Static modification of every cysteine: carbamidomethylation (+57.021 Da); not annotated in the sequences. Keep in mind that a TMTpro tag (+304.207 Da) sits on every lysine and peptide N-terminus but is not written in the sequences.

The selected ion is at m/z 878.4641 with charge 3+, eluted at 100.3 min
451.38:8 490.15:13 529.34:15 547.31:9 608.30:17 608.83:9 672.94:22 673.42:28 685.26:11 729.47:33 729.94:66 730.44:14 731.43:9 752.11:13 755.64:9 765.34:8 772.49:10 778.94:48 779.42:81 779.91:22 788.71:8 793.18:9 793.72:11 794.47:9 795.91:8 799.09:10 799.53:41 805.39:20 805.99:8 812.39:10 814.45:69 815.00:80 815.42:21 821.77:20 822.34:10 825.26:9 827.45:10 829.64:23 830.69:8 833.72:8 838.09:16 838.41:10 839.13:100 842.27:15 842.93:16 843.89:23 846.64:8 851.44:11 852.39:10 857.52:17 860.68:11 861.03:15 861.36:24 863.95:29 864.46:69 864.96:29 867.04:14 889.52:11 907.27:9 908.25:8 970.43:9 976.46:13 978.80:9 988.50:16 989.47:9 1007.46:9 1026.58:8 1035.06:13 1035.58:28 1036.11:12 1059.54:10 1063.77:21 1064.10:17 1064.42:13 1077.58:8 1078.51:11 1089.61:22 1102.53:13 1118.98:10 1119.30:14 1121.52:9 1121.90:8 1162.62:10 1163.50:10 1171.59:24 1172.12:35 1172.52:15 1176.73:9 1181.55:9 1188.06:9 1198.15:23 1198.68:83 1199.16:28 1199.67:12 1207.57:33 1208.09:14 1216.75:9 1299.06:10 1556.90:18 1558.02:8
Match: ALLEQGADIEIVAVNDLGDTATT
Confidence: 0.90
Mods: only the fixed ones
Molecular formula: C107[13C]7H190N26[15N]2O42
Mass error: -2.4 ppm
Share of listed intensity explained: 24%
Termini: one end was not made by the enzyme
Order not shown by the fragments: A1-D8, I9-I11, D19-T20
Labelled peaks: {"b11²⁺": 729.47, "b12²⁺": 779.42, "y8": 793.18, "b13²⁺": 814.45, "b14²⁺": 864.46, "y9": 907.27, "b16²⁺": 978.80, "y10-H2O": 988.50, "y10-H2O isotope": 989.47, "b17²⁺": 1035.06, "b18²⁺": 1063.77, "y11": 1077.58, "b8": 1102.53, "b20²⁺": 1172.12, "y12": 1176.73, "b21²⁺": 1207.57, "b12": 1556.90, "b12 isotope": 1558.02}

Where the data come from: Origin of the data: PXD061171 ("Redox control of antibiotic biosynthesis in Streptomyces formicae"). Species: Streptomyces formicae. Conditions of this sample: material: whole-cell biomass; medium: SFM agar; time: 5 days growth. Digest: trypsin. Precursors were fragmented using CID; instrument: Orbitrap Eclipse. Fragments were measured at unit resolution, so match them within 0.5 m/z.